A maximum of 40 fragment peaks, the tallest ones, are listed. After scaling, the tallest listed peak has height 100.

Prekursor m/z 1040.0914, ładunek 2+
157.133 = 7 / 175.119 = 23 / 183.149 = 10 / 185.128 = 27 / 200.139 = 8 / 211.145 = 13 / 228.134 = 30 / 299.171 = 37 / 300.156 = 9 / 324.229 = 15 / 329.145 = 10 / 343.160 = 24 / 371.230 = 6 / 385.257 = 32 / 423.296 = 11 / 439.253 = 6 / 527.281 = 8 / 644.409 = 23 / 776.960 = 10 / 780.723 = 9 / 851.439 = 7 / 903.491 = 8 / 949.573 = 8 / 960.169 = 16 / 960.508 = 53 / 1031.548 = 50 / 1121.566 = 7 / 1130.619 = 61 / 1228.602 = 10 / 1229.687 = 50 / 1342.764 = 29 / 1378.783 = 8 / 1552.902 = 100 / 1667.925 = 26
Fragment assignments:
mz,ion
175.119,y1 +R
644.409,y5
903.491,y8 +GSD
960.508,y9 +G
1031.548,y10 +A
1130.619,y11 +V
1229.687,y12 +V
1342.764,y13 +L
1552.902,y15 +PI
776.960,y15++
1667.925,y16 +D
185.128,b2 +AI
299.171,b3 +N
527.281,b5 +LD
949.573,b9
157.133,a2
183.149,int(PI-CO)
200.139,int(IN-CO)
211.145,int(PI)
228.134,int(IN)
324.229,int(PIL)
343.160,int(NLD)
423.296,int(PILV)
439.253,int(LDPI)
Sequence: AINLDPILVVAGGSDLLKDR - 0.99
Calculated mass: 2078.1736 Da
Mass error: -2.6 ppm
Source protein: Gibberellin receptor GID1L3 (KK1_038974, A0A151RB44)
Protein's organism: Cajanus cajan
Observed mass: 2078.168 Da
Stretches of unproven order: A1-I2, P6-I7, G13-D15, L16-D19

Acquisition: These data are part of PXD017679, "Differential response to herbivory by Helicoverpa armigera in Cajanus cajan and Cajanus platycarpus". The specimen is from Cajanus cajan. Conditions of this sample: material: leaf. Peptides were generated by digestion with trypsin. MS instrument: Q Exactive HF.